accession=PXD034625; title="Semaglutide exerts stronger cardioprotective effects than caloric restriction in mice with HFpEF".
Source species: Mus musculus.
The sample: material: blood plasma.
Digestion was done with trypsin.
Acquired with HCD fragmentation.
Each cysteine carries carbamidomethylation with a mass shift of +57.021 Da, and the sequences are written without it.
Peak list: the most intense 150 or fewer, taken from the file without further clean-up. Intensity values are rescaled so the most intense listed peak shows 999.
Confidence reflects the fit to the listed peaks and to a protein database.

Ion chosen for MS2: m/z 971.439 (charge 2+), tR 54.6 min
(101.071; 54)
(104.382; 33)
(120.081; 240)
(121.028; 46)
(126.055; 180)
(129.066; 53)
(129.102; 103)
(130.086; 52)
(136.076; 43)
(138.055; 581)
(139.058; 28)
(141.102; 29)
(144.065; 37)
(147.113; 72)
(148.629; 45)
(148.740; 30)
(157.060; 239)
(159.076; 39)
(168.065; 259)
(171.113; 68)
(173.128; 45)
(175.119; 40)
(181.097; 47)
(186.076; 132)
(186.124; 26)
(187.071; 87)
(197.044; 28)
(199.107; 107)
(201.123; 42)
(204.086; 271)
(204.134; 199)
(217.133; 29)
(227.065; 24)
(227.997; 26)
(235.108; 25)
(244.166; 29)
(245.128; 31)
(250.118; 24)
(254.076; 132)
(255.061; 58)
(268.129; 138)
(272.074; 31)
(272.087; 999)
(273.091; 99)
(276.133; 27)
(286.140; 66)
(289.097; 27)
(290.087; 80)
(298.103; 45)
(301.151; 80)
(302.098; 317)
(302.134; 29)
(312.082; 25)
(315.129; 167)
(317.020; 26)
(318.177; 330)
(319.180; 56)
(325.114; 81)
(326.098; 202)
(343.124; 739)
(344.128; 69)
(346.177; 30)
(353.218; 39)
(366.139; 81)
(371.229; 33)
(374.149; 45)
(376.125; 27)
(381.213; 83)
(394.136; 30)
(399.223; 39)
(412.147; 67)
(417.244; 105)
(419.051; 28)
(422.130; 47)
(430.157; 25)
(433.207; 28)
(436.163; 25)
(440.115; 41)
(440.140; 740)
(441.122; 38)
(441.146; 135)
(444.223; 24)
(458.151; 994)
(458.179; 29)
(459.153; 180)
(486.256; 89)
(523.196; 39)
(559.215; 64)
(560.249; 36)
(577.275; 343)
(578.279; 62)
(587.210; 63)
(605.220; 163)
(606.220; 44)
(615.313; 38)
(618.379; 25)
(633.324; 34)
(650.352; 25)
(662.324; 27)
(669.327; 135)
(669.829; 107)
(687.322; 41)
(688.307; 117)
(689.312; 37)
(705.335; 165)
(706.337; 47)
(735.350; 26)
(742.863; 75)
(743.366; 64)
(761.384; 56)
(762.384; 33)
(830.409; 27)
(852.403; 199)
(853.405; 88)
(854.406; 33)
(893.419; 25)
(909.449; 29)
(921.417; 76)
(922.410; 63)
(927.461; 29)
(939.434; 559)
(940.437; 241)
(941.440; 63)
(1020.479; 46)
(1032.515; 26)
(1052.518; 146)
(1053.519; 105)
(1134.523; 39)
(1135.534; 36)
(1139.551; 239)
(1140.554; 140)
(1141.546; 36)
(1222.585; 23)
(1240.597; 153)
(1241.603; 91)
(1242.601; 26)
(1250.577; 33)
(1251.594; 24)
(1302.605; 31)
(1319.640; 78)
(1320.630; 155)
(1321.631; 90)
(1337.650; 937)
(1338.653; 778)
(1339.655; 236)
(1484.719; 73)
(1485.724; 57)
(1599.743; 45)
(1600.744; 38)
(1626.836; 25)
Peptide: (+27.99)-QDADFPTSLSFQCVNGK (confidence 85%)
PTMs: formylation on the N-terminus
Intensity explained: 80%
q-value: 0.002
From protein: Complement factor I (Cfi, Q61129)
Residues: 222-238
Taxon: Mus musculus
Residues the ladder does not order: none
Assignments: 101.071 (Q immonium), 120.081 (F immonium), 129.066 (a1+), 129.102 (y1-H2O+), 130.086 (y1-NH3+), 147.113 (y1+), 157.060 (b1+), 159.076 (internal-DA-CO), 171.113 (internal-PT-CO), 173.128 (internal-SL-CO), 181.097 (internal-PT-H2O), 186.124 (y2-H2O+), 187.071 (internal-DA), 199.107 (internal-PT), 201.123 (internal-SL), 204.134 (y2+), 217.133 (internal-FP-CO), 235.108 (internal-SF), 245.128 (internal-FP), 254.076 (b2-H2O+), 255.061 (b2-NH3+), 268.129 (internal-PTS-H2O), 272.087 (b2+), 273.091 (b2+ isotope), 276.133 (internal-FQ), 286.140 (internal-PTS), 289.097 (internal-QC), 301.151 (y3-NH3+), 302.098 (internal-DAD), 315.129 (a3+), 318.177 (y3+), 319.180 (y3+ isotope), 325.114 (b3-H2O+), 326.098 (b3-NH3+), 343.124 (b3+), 344.128 (b3+ isotope), 346.177 (internal-FPT), 374.149 (internal-CVN), 399.223 (internal-PTSL), 417.244 (y4+), 430.157 (a4+), 433.207 (internal-FPTS), 436.163 (internal-FQC), 440.140 (b4-H2O+), 441.146 (b4-H2O+ isotope), 458.151 (b4+), 459.153 (b4+ isotope), 486.256 (internal-PTSLS), 523.196 (internal-SFQC), 560.249 (y5-NH3+), 577.275 (y5+), 578.279 (y5+ isotope), 587.210 (b5-H2O+), 605.220 (b5+), 606.220 (b5+ isotope), 633.324 (internal-PTSLSF), 669.327 (y12++), 669.829 (y12++ isotope), 688.307 (y6-NH3+), 689.312 (y6-NH3+ isotope), 705.335 (y6+), 706.337 (y6+ isotope), 742.863 (y13++), 743.366 (y13++ isotope), 852.403 (y7+), 853.405 (y7+ isotope), 854.406 (y7+ 2nd isotope), 921.417 (y8-H2O+), 939.434 (y8+), 940.437 (y8+ isotope), 941.440 (y8+ 2nd isotope), 1052.518 (y9+), 1053.519 (y9+ isotope), 1139.551 (y10+), 1140.554 (y10+ isotope), 1222.585 (y11-H2O+), 1240.597 (y11+), 1241.603 (y11+ isotope), 1242.601 (y11+ 2nd isotope), 1319.640 (y12-H2O+), 1320.630 (y12-NH3+), 1321.631 (y12-NH3+ isotope), 1337.650 (y12+), 1338.653 (y12+ isotope), 1339.655 (y12+ 2nd isotope), 1484.719 (y13+), 1485.724 (y13+ isotope), 1599.743 (y14+), 1600.744 (y14+ isotope)